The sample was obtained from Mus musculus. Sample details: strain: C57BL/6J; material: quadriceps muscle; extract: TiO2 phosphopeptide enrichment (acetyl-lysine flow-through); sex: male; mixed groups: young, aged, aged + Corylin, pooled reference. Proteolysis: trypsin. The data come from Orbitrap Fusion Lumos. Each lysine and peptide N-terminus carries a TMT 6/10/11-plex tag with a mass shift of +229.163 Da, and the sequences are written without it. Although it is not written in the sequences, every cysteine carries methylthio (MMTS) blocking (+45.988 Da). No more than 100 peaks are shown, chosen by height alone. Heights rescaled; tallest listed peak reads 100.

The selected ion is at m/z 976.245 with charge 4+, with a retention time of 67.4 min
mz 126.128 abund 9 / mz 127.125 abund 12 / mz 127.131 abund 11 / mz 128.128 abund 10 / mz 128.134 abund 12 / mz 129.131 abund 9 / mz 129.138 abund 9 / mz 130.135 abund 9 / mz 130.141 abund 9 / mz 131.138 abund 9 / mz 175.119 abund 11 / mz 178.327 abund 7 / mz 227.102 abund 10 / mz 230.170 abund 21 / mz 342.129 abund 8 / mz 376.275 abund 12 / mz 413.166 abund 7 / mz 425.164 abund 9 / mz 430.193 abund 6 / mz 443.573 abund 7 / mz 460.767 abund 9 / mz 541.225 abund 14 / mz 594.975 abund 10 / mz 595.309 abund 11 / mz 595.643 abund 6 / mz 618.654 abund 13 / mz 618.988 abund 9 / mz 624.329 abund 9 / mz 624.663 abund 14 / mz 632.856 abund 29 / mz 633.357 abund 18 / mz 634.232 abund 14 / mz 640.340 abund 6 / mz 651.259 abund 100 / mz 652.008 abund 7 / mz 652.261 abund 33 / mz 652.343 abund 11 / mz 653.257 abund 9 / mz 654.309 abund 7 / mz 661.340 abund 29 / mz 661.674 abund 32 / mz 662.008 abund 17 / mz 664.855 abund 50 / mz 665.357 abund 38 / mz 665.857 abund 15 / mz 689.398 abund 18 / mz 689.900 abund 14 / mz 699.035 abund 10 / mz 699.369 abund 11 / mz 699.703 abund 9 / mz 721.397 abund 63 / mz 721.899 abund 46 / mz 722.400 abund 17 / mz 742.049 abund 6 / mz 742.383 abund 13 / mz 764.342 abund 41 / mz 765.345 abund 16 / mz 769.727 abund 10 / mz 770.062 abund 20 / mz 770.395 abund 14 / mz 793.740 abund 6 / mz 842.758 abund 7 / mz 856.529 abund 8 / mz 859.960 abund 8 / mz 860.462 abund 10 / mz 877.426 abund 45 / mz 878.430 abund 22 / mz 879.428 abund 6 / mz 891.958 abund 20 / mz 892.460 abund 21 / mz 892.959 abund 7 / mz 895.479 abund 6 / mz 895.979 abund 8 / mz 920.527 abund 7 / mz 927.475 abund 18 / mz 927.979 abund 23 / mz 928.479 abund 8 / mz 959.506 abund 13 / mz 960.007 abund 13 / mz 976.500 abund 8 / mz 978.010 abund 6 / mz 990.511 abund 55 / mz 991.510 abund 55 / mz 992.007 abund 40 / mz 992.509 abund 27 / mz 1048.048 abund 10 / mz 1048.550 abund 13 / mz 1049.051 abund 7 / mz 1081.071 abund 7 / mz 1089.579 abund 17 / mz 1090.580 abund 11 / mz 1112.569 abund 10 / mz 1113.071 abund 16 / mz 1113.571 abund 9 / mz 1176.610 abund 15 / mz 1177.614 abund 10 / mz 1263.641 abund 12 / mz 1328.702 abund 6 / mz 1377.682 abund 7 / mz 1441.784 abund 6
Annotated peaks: y5 (651.26) | b9^2+ (721.40) | y8 (990.51) | y8 13C (991.51) | b8^2+ (664.86) | b9^2+ 13C (721.90) | y7 (877.43) | y6 (764.34) | b8^2+ 13C (665.36) | y5 13C (652.26) | b14^3+ 13C (661.67) | b14^3+ (661.34) | y8 13C2 (992.51) | b13^2+ 13C (927.98) | y7 13C (878.43) | b12^2+ 13C (892.46) | tag ion (230.17) | b12^2+ (891.96) | b13^2+ (927.48) | b14^3+ 13C2 (662.01) | b9^2+ 13C2 (722.40) | y9 (1089.58) | b16^2+ 13C (1113.07) | y6 13C (765.35) | y10 (1176.61) | b8^2+ 13C2 (665.86) | int(PEDAQ) (541.23) | y5-NH3 (634.23) | b16^3+ 13C (742.38) | b15^2+ 13C (1048.55) | b13^3+ (618.65) | reporter ion (127.13) | y11 (1263.64) | reporter ion (128.13) | b15^3+ 13C (699.37) | reporter ion (127.13) | y9 13C (1090.58) | b12^3+ 13C (595.31) | y1 (175.12) | y10 13C (1177.61) | b15^3+ (699.04) | b15^2+ (1048.05) | b16^2+ (1112.57) | b12^3+ (594.98) | reporter ion (128.13) | int(PE) (227.10) | b4^2+ (460.77) | reporter ion (129.14) | reporter ion (126.13) | reporter ion (130.14) | reporter ion (131.14) | reporter ion (130.14) | b15^3+ 13C2 (699.70) | b13^3+ 13C (618.99) | reporter ion (129.13) | b16^2+ 13C2 (1113.57) | y3 (425.16) | int(PED) (342.13) | b4-CH4SO (856.53) | b13^2+ 13C2 (928.48) | b15^2+ 13C2 (1049.05) | int(PEDAQL) (654.31) | b8^3+ (443.57) | int(PEDA) (413.17) | b12^2+ 13C2 (892.96) | b4 (920.53) | y12 (1377.68) | b16^3+ (742.05) | b12^3+ 13C2 (595.64) | b8 (1328.70) | y7 13C2 (879.43) | b9 (1441.78)
Possible identities:
#1 AM(ox)KDGVHDIPEDAQLETAENSSVIIIPECTR	0.99
Modifications: oxidation on M2
Chemical formula: C159[13C]8H275N41[15N]2O57S3
Share of listed intensity explained: 79%
Bond coverage: 18 of 30
Order not shown by the fragments: A1-D4, G5-D8, P10-D12, T17-E19, P27-E28, C29-T30